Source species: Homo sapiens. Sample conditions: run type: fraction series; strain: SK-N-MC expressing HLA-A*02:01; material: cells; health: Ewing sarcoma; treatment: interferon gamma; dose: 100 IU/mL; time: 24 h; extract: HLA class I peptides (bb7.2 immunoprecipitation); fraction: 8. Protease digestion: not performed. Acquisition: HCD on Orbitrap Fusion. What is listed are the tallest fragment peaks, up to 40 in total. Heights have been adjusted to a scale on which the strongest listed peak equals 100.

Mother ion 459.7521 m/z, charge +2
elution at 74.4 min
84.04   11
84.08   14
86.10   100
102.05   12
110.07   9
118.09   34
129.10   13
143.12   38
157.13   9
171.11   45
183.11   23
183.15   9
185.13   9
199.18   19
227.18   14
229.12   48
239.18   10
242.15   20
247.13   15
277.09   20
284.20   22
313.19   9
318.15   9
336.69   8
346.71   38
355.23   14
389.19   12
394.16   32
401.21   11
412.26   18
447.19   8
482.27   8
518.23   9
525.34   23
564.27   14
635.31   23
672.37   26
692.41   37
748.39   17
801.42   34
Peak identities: 86.10: imm. L/I, 229.12: y2-H2O, 171.11: b2, 143.12: a2, 118.09: y1, 801.42: b8, 394.16: y3, 672.37: b7, 635.31: y6, 525.34: b6, 284.20: b3, 242.15: internal IAG, 277.09: internal M[Oxidation]E, 412.26: b5, 748.39: y7, 247.13: y2, 355.23: b4, 564.27: y5, 389.19: internal AGLM[Oxidation], 102.05: imm. E, 84.04: imm. E-H2O, 318.15: internal GLM[Oxidation], 157.13: internal AI-CO, 185.13: internal AI, 313.19: internal AIAG, 447.19: internal GLM[Oxidation]E
Putative IDs:
1) VAIAGLM[Oxidation]EV (secure, 99%)
Modified residues: oxidation on M7; Theoretical neutral mass: 917.4892 Da; Matched intensity: 74%; Stretches of unproven order: V1-A2